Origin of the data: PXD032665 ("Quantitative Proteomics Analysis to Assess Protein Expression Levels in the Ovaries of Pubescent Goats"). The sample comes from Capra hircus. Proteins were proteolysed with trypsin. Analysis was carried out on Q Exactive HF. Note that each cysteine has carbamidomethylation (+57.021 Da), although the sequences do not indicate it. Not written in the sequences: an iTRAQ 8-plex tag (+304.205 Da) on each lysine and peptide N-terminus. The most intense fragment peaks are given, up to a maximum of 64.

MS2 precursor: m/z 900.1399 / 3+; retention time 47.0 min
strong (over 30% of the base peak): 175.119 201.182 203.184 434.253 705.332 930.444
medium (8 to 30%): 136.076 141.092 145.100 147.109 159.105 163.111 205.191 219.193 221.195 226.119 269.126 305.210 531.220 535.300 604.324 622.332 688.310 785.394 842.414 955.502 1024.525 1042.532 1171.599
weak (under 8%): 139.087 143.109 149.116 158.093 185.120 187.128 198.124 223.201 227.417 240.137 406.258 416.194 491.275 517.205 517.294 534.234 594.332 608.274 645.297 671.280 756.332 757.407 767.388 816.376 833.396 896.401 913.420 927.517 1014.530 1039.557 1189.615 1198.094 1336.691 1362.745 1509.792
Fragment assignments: 175.119 (y1 +R), 608.274 (y5), 705.332 (y6 +P), 833.396 (y7 +Q), 930.444 (y8 +P), 1362.745 (y9 +K), 1509.792 (y10 +F), 434.253 (b1 +E), 535.300 (b2 +T), 622.332 (b3 +S), 785.394 (b4 +Y), 842.414 (b5 +G), 955.502 (b6 +L), 1042.532 (b7 +S), 1189.615 (b8 +F), 1336.691 (b9 +F), 158.093 (y1-NH3), 534.234 (y4-NH3), 688.310 (y6-NH3), 816.376 (y7-NH3), 913.420 (y8-NH3), 517.294 (b2-H2O), 604.324 (b3-H2O), 767.388 (b4-H2O), 1024.525 (b7-H2O), 1171.599 (b8-H2O), 406.258 (a1), 594.332 (a3), 198.124 (int PQ-CO), 226.119 (int PQ), 269.126 (int PGN), 416.194 (int PGNF), 531.220 (int PGNFD), 136.076 (imm Y), 305.210 (whole tag)
Best candidate: ETSYGLSFFKPQPGNFDR
Confidence: 99%
Also possible: n/a
Formula: C110[13C]14H184N30[15N]2O35; Share of listed intensity explained: 65%; Bonds covered: 14 of 17; Measured neutral mass: 2697.398 Da